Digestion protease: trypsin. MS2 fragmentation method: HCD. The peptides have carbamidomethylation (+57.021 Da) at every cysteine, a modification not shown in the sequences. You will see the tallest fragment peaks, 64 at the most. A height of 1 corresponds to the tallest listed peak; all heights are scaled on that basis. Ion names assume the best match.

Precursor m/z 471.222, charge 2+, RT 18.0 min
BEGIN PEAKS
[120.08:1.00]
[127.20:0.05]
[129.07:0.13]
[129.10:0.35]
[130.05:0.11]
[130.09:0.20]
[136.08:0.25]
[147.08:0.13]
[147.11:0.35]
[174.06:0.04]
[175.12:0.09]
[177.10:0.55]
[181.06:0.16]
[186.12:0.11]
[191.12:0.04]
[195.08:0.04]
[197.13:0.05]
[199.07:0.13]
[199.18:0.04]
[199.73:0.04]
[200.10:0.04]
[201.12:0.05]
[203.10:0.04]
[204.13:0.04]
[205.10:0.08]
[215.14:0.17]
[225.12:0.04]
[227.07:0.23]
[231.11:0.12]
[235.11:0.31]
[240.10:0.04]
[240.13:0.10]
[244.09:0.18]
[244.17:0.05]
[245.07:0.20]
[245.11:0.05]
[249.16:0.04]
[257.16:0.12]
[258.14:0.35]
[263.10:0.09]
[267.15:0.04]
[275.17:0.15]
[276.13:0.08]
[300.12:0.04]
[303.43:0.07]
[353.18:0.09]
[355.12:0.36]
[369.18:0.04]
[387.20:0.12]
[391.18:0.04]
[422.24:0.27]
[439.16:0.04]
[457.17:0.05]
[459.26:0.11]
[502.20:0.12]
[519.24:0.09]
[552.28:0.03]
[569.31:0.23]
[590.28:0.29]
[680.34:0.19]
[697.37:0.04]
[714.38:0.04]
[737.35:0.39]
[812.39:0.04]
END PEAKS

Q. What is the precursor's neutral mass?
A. The expression (m/z − 1.00728) × 2 evaluates to 940.429 Da.

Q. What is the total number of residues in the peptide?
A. 7 residues.

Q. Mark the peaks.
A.
immonium F: 120.08
y1-H2O: 129.10
y1-NH3: 130.09
y1: 147.11
b2-H2O: 227.07
internal DQ: 244.09
b2: 245.07
y2-H2O: 257.16
y2-NH3: 258.14
y2: 275.17
b3-H2O: 355.12
y3: 422.24
y4-NH3: 552.28
y4: 569.31
y5-NH3: 680.34
y5: 697.37
y6: 812.39

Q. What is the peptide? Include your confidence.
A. EDQFFQK, confident

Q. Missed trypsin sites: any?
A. There are none.

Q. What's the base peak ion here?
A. Ion immonium F is the peak at m/z 120.08: the immonium ion of phenylalanine.

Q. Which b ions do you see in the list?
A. b2.

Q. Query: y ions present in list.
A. y1, y2, y3, y4, y5 and y6.